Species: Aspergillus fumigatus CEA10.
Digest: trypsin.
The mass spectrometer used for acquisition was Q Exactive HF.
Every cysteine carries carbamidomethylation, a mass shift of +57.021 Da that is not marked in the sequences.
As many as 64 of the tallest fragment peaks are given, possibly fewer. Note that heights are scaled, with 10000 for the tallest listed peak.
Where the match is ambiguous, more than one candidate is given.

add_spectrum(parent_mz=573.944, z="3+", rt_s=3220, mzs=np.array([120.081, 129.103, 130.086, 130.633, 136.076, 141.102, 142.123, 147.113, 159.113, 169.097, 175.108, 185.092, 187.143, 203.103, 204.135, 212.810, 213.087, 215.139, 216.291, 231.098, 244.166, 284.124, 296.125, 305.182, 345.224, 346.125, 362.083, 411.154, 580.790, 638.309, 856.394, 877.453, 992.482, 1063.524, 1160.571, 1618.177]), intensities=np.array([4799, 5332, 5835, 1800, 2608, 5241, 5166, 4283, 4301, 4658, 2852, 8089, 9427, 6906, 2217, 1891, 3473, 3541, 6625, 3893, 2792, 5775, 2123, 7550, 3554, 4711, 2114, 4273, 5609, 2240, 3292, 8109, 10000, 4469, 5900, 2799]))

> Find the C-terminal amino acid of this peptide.
Lysine [K].

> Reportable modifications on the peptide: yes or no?
Yes, it carries deamidation on N8.

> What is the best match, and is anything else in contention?
ITTEDPAN[Deamidated]GFRPDTGK, probability 0.99

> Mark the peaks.
  992.482 y9
  187.143 a2
  877.453 y8
  185.092 internal-DP-CO
  305.182 y3
  203.103 internal-TT
  1160.571 y11
  130.086 y1-NH3
  284.124 internal-DPA
  580.790 y11^2
  129.103 y1-H2O
  141.102 internal-PA-CO
  120.081 immonium F
  346.125 internal-TED
  169.097 internal-PA
  1063.524 y10
  147.113 y1
  231.098 internal-TE
  215.139 b2
  213.087 internal-DP
  175.108 internal-TT-CO
  638.309 y12^2
  204.135 y2

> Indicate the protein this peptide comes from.
Pyruvate carboxylase (KXV57_001557, A0A8H4IDC9), residues 385 to 400.

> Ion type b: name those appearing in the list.
b2.

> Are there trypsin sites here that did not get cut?
Zero missed sites.